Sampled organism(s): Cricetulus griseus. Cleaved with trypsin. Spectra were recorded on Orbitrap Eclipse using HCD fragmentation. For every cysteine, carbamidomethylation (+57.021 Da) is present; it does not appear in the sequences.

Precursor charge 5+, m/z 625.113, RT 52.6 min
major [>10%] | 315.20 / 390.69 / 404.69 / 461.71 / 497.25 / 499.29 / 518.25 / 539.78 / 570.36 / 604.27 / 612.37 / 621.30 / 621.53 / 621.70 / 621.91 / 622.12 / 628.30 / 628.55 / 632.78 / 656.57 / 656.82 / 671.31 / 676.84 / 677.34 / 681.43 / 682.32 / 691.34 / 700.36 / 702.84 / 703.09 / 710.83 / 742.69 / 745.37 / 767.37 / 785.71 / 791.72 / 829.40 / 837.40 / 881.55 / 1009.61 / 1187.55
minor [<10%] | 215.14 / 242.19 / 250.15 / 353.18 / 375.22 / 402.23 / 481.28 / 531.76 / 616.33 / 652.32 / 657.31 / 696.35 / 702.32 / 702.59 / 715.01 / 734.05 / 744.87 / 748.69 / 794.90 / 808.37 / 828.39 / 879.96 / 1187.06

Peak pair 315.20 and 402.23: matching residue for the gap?
Difference 87.03, in line with serine (S) (residue mass 87.03).

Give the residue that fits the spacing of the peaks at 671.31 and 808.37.
Spacing 137.06 -> histidine (H), residue mass 137.06.

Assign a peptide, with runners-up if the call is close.
- RPSTNDHNLGDGVGLVHSNTATEHIPSPAK: very high, 99%

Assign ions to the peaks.
315.20 is y(3), 402.23 is y(4), 499.29 is y(5), 250.15 is y(5)++, 612.37 is y(6), 375.22 is y(7)++, 676.84 is y(13)++, 745.37 is y(14)++, 497.25 is y(14)+++, 794.90 is y(15)++, 879.96 is y(17)++, 677.34 is y(20)+++, 696.35 is y(21)+++, 734.05 is y(22)+++, 671.31 is b(6), 808.37 is b(7), 404.69 is b(7)++, 461.71 is b(8)++, 518.25 is b(9)++, 604.27 is b(11)++, 632.78 is b(12)++, 682.32 is b(13)++, 710.83 is b(14)++, 767.37 is b(15)++, 691.34 is b(20)+++, 715.01 is b(21)+++, 748.69 is b(22)+++, 1187.06 is b(23)++, 791.72 is b(23)+++, 837.40 is b(24)+++, 481.28 is y(5)-H2O, 702.32 is b(14)-NH3++, 621.70 is prec-NH3^5, 353.18 is int. PSPA
Another precursor seems to contribute: LKQSLPPGLAVK (2+, m/z 625.89): 242.19 is b(2), 570.36 is b(5), 681.43 is y(7), 881.55 is y(9), 1009.61 is y(10)